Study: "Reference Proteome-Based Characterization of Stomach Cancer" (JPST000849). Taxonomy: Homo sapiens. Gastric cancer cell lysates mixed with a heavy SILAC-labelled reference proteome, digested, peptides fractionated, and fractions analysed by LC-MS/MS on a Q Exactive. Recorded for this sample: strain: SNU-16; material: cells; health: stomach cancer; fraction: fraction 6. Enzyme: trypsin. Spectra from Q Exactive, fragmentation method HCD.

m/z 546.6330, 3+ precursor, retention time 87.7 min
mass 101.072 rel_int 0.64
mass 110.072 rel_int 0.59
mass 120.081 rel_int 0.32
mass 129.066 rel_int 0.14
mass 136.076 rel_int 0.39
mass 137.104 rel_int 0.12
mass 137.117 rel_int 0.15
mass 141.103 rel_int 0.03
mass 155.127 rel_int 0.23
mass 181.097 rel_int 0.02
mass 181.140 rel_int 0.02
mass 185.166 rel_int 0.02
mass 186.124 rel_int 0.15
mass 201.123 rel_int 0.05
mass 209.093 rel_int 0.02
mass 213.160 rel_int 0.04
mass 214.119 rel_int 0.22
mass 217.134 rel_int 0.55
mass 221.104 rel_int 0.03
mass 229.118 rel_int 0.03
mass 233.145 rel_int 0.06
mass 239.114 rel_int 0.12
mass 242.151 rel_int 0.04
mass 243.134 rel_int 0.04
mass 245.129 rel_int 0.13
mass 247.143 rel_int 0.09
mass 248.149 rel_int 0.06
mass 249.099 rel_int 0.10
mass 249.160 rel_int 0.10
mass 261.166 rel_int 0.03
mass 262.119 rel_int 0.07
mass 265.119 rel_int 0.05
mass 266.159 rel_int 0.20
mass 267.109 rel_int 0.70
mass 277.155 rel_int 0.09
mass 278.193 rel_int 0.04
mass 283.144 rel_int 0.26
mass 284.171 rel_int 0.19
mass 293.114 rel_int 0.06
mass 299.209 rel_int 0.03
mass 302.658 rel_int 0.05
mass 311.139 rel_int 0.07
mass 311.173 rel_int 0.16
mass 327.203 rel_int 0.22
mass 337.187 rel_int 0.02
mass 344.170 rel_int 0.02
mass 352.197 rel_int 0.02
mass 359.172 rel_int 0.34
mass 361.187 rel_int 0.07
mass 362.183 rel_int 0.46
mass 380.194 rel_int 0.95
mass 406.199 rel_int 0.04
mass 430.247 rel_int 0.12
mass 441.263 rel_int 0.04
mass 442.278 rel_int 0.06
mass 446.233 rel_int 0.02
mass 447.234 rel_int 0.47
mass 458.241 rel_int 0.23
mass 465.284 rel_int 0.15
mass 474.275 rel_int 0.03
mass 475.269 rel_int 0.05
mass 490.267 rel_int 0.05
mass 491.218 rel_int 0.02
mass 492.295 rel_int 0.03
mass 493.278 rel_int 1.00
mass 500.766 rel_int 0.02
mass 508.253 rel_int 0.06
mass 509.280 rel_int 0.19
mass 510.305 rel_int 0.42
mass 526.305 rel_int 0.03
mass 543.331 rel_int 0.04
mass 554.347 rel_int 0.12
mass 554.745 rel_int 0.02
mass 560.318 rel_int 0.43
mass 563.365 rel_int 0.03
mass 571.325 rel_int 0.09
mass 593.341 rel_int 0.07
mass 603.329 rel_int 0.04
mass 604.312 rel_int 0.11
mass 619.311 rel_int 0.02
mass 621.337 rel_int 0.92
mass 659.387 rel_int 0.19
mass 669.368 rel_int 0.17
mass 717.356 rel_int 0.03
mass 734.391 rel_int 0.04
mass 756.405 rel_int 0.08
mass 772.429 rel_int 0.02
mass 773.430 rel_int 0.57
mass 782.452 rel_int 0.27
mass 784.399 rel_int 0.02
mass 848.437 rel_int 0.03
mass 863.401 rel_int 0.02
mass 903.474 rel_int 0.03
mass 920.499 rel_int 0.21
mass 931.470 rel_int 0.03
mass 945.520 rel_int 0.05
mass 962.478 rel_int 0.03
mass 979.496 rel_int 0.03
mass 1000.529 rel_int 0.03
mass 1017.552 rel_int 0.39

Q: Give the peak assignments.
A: y1+ (155.13), y2+ (284.17), y3+ (447.23), y4+ (560.32), y5+ (659.39), y6+ (773.43), y7+ (920.50), y8+ (1017.55), y8++ (509.28), b2+ (267.11), b3+ (380.19), b4+ (493.28), b4++ (247.14), b5+ (621.34), b5++ (311.17), b8+ (979.50), y1-H2O+ (137.12), y2-H2O+ (266.16), y6-NH3+ (756.41), y7-NH3+ (903.47), y8-NH3+ (1000.53), y8-NH3++ (500.77), b2-H2O+ (249.10), b3-H2O+ (362.18), b4-H2O+ (475.27), b5-H2O+ (603.33), b5-NH3+ (604.31), b5-NH3++ (302.66), b7-NH3+ (848.44), b8-NH3+ (962.48), a2+ (239.11), a3+ (352.20), a4+ (465.28), a5+ (593.34), internal VL-CO (185.17), internal NV-CO (186.12), internal VL (213.16), internal NV (214.12), internal PF-CO (217.13), internal LQ (242.15), internal EL (243.13), internal PF (245.13), internal LY-CO (249.16), internal FN (262.12), internal YE-CO (265.12), internal LY (277.16), internal YE (293.11), internal NVL (327.20), internal PFN (359.17), internal FNV (361.19), internal LYE (406.20), internal PFNV (458.24), internal FNVL (474.28), internal NVLY (490.27), internal PFNVL (571.33), internal PFNVLY (734.39), immonium Q (101.07), immonium H (110.07), immonium F (120.08), immonium Y (136.08)

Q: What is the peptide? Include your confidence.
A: HELLQPFNVLYEK[+8.0142]
Estimated probability: 99%

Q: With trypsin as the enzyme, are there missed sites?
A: Zero missed sites.